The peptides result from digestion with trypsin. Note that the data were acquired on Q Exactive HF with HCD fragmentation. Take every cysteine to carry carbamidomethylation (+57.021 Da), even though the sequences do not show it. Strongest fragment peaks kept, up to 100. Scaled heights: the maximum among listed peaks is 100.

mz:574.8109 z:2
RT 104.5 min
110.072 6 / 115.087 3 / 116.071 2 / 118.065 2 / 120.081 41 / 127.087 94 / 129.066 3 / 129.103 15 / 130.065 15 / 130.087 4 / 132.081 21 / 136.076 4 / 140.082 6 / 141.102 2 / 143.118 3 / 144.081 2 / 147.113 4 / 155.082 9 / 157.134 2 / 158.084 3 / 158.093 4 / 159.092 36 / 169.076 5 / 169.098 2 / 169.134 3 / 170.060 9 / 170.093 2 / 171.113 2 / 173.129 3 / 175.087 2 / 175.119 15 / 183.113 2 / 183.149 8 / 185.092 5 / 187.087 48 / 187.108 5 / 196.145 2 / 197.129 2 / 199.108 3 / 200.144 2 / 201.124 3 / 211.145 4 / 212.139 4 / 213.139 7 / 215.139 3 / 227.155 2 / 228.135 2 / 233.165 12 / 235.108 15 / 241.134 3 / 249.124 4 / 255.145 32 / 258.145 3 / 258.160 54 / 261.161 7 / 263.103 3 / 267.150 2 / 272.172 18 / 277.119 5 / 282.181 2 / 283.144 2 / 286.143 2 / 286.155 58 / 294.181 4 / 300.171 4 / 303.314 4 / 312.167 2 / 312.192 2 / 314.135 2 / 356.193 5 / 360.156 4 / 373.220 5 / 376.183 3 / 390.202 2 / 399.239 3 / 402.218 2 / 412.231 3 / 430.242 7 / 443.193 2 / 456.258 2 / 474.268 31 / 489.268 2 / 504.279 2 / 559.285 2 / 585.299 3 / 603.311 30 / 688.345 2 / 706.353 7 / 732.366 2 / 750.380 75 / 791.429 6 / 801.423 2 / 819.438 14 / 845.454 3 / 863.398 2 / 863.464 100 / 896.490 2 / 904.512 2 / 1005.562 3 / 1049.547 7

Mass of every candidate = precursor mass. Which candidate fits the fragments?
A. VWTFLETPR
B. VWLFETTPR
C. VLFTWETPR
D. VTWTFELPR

Answer: B, VWLFETTPR. Matching the b and y ions to the spectrum gives 6 for A, 10 for B, 5 for C and 4 for D.

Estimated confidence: near certain
Peak identities: 175.12 = y1, 272.17 = y2, 373.22 = y3, 474.27 = y4, 603.31 = y5, 750.38 = y6, 863.46 = y7, 1049.55 = y8, 286.16 = b2, 399.24 = b3, 158.09 = y1-NH3, 255.15 = y2-NH3, 356.19 = y3-NH3, 456.26 = y4-H2O, 585.30 = y5-H2O, 732.37 = y6-H2O, 845.45 = y7-H2O, 258.16 = a2, 171.11 = internal TP-CO, 199.11 = internal TP, 233.17 = internal LF-CO, 249.12 = internal FE-CO, 261.16 = internal LF, 277.12 = internal FE, 300.17 = internal WL, 390.20 = internal LFE, 120.08 = imm(F), 159.09 = imm(W)